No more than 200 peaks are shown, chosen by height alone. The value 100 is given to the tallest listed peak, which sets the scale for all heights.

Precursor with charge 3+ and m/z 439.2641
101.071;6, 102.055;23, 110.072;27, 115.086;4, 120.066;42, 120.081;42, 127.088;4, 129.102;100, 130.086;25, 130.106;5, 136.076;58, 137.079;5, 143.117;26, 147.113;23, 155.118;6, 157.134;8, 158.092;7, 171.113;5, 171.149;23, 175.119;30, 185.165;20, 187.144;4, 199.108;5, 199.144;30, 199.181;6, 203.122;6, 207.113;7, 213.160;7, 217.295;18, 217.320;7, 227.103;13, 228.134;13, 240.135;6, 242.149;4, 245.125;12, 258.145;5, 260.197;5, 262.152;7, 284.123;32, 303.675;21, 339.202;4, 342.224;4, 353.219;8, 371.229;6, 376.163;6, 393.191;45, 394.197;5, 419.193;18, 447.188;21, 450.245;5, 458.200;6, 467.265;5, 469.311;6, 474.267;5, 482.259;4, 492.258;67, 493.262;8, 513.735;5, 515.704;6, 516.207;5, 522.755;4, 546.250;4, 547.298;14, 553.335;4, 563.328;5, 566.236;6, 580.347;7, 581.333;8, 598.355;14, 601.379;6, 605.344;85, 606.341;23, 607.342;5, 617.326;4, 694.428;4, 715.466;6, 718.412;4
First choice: EKVQLILVMSR
Reliability: 0.99
PTMs: none; Elemental formula: C58H106N16O16S; Share of listed intensity explained: 31%; Precursor neutral mass: 1314.770 Da
Fragment ions: [(101.071, "imm Q"), (102.055, "a1"), (158.092, "y1-NH3"), (175.119, "y1"), (240.135, "b2-H2O"), (245.125, "y2-NH3"), (258.145, "b2"), (262.152, "y2"), (339.202, "b3-H2O"), (376.163, "y3-NH3"), (393.191, "y3"), (394.197, "y3 isotope"), (467.265, "b4-H2O"), (469.311, "internal KVQL"), (492.258, "y4"), (493.262, "y4 isotope"), (580.347, "b5-H2O"), (581.333, "b5-NH3"), (598.355, "b5"), (605.344, "y5")]

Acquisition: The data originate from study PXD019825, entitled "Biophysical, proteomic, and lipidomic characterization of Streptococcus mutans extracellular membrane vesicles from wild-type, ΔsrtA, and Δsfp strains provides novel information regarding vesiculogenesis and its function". The sample originates from Streptococcus mutans serotype C. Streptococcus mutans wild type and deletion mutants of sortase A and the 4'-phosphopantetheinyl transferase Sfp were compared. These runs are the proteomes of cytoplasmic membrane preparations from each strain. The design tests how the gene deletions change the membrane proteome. Sample conditions: material: cytoplasmic membrane; medium: Terleckyj defined medium; genotype: wild type. Protease for the digest: trypsin. What were the spectra measured on? Q Exactive HF.